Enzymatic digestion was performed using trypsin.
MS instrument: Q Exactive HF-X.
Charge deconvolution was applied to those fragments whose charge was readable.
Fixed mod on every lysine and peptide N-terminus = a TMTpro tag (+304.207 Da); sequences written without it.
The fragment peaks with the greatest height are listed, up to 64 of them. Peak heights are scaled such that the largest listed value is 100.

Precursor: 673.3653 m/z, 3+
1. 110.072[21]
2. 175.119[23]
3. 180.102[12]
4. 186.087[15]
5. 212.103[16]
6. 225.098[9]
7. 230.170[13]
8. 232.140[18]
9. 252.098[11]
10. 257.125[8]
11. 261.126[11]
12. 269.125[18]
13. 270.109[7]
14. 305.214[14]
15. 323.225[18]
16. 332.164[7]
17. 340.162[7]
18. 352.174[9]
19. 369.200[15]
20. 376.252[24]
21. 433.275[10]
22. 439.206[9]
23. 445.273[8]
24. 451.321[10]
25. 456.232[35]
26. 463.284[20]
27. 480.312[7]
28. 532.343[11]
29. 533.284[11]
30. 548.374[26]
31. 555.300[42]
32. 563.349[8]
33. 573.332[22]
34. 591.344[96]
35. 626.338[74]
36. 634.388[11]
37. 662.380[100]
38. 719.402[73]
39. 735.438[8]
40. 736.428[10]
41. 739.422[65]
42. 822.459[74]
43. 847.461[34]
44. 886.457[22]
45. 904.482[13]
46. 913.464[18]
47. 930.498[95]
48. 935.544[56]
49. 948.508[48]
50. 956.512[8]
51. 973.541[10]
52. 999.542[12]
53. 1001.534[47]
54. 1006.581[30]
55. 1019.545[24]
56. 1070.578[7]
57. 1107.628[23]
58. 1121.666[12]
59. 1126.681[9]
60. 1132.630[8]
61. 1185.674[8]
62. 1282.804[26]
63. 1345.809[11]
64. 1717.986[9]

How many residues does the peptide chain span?
17 residues in total.

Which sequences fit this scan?
ASQAGQTALM[+15.9949]LAVSHGR
Confidence: 99%
Next best: n/a

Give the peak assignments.
110.072 is immonium H; 175.119 is y1; 186.087 is internal-GQ; 225.098 is internal-SH; 232.140 is y2; 257.125 is internal-QAG; 261.126 is internal-LM[+15.9949]; 305.214 is cleaved tag; 332.164 is internal-ALM[+15.9949]; 352.174 is y3-NH3; 369.200 is y3; 376.252 is b1; 439.206 is y4-NH3; 445.273 is b2-H2O; 456.232 is y4; 463.284 is b2; 555.300 is y5; 563.349 is a3; 573.332 is b3-H2O; 591.344 is b3; 626.338 is y6; 634.388 is a4; 662.380 is b4; 719.402 is b5; 739.422 is y7; 822.459 is y8-CH4SO; 847.461 is b6; 886.457 is y8; 930.498 is b7-H2O; 935.544 is y9-CH4SO; 948.508 is b7; 999.542 is y9; 1001.534 is b8-H2O; 1006.581 is y10-CH4SO; 1019.545 is b8; 1070.578 is y10; 1107.628 is y11-CH4SO; 1132.630 is b9

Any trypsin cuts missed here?
Missed cleavages: none.

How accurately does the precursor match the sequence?
The error is +2.0 ppm, given a calculated m/z of 673.3639.

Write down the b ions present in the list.
b1, b2, b3, b4, b5, b6, b7, b8 and b9.

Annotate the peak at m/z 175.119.
m/z 175.119 is labelled y1, which refers to the last residue (R), charge 1+.